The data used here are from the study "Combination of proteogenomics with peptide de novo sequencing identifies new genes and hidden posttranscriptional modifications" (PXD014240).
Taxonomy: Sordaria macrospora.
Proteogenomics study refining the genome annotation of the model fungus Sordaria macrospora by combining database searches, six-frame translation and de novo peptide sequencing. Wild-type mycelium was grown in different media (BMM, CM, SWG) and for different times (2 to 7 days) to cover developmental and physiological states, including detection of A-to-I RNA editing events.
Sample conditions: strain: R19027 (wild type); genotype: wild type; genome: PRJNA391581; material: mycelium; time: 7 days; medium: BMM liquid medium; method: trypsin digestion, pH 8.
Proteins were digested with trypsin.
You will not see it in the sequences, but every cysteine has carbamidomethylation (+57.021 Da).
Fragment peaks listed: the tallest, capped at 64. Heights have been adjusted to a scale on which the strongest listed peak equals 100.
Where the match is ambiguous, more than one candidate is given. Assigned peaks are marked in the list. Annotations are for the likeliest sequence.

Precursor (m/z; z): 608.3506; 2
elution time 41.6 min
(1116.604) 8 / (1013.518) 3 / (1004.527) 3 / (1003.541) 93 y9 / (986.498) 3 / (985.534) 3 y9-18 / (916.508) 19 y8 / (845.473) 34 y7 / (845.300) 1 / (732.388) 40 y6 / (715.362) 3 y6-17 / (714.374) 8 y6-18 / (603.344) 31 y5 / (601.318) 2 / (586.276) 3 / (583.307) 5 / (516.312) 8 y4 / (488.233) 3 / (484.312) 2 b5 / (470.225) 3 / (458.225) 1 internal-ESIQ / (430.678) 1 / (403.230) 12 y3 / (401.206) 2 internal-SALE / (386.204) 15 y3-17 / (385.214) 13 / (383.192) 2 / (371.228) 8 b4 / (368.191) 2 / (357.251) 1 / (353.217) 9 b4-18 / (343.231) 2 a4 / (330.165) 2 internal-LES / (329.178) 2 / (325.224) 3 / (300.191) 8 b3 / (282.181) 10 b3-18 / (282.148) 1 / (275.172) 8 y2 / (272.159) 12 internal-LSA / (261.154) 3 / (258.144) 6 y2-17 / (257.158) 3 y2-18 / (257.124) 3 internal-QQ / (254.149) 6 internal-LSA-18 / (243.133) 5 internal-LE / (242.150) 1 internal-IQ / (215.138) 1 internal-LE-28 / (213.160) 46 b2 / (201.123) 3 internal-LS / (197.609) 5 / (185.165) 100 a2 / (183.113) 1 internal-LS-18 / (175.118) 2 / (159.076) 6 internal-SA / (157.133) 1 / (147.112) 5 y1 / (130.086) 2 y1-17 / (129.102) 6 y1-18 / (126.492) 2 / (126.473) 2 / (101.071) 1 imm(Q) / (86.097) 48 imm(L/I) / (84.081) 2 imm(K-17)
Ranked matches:
#1 VLSALESIQQK, probability 99%
Modified residues: none
Elemental formula: C53H94N14O18
Theoretical neutral mass: 1214.6871 Da
Matched intensity: 89%
Bond coverage: 9 of 10
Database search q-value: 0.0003
Protein match: Catalase-peroxidase (katG, A0A8S8ZXI8)
Location: 487-497
Observed mass: 1214.687 Da
Cleavage: one end was not made by the enzyme
Residues whose order the peaks leave open: V1-L2